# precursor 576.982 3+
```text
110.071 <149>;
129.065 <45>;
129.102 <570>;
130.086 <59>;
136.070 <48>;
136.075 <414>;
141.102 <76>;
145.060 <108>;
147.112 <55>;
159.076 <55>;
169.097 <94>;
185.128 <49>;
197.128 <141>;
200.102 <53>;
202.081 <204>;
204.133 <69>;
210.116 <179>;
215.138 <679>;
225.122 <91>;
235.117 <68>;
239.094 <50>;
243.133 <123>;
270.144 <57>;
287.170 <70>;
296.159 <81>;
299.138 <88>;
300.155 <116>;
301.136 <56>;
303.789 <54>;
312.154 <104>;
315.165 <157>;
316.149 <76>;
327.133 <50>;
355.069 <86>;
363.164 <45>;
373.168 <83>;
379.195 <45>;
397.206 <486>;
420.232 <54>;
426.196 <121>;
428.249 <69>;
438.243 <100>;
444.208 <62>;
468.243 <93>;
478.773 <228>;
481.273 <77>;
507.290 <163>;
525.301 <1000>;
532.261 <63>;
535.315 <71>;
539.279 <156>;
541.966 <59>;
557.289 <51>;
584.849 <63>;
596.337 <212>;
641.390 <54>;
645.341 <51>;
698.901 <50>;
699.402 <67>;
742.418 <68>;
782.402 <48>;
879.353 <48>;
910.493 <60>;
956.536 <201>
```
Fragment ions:
  147.112 y1
  204.133 y2
  438.243 y4
  956.536 y8
  478.773 y8^2
  535.315 y9^2
  584.849 y10^2
  641.390 y11^2
  698.901 y12^2
  742.418 y13^2
  145.060 b2
  129.102 y1-H2O
  130.086 y1-NH3
  420.232 y4-H2O
  110.071 immonium H
  699.402 y12^2 13C
ID: SGTSDIVLPHK(+57.02)VPHGK
Assignment confidence: 0.50
Runners-up: SGTSDIVLPH(+57.02)KVPHGK (prob. 0.25); other (prob. 0.25)
Measured neutral mass: 1727.924 Da

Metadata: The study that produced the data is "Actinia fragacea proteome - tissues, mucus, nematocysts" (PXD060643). Species: Actinia fragacea. The digest was prepared with trypsin. Fragmentation: HCD; instrument: Q Exactive HF.